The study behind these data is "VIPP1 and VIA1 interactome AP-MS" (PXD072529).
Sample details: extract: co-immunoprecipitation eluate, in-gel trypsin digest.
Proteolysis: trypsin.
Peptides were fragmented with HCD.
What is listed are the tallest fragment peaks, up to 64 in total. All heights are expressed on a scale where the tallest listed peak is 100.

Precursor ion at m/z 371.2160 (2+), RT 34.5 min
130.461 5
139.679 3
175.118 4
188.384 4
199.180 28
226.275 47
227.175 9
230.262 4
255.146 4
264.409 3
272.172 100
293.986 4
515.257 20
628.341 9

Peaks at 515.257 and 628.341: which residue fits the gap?
Measured gap 113.084 versus residue mass 113.084: a match to leucine or isoleucine (L/I).

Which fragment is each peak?
175.118 [y1+ +R]; 272.172 [y2+ +P]; 515.257 [y5+ +GAD]; 628.341 [y6+ +L]; 227.175 [b2+ +LL]; 255.146 [y2-NH3+]; 199.180 [a2+]

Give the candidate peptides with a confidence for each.
LLGADPR (firm)

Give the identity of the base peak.
The ion at m/z 272.172 is y2+, corresponding to the last 2 residues (PR), charge 1+.